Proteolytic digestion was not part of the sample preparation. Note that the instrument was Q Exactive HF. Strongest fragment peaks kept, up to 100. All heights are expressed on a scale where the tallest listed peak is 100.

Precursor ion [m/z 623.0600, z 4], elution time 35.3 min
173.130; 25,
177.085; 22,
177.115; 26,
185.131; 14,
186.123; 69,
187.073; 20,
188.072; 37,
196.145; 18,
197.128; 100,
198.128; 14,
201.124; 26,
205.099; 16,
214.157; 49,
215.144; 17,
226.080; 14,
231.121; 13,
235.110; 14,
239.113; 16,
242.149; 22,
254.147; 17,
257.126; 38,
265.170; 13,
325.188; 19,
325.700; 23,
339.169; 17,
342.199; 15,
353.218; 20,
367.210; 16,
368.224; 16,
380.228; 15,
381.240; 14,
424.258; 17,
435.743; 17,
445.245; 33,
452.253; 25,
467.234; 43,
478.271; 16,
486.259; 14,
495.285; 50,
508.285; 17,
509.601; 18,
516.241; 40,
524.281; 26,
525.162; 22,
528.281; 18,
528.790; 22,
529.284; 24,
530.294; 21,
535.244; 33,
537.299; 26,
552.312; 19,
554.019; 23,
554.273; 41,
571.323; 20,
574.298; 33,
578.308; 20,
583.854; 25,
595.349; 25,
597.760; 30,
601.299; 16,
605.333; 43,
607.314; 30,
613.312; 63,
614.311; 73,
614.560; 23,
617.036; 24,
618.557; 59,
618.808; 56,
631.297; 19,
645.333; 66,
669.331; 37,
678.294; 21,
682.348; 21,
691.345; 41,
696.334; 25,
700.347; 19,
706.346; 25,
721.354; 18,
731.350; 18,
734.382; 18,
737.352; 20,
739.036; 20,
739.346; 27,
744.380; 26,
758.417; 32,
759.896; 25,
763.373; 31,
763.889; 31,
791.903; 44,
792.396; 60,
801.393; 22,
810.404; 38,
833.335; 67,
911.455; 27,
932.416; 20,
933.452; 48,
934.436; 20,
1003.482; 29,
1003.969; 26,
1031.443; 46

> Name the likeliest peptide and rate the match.
QINQGESITHALKHVSDDMKTH - high

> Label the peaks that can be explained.
833.34: y7+, 618.56: precursor-H2O++++, 618.81: precursor-NH3++++, 214.16: a2+, 691.35: y12++, 810.40: y14++, 257.13: y2+, 669.33: y18+++, 535.24: y9++, 607.31: y16+++, 1003.48: y18++, 739.35: b7-H2O+, 242.15: b2+, 801.39: y14-H2O++, 682.35: y12-H2O++, 932.42: y8+, 578.31: y15+++, 631.30: y5+, 339.17: b3-NH3+, 239.11: y2-H2O+, 367.21: y3-H2O+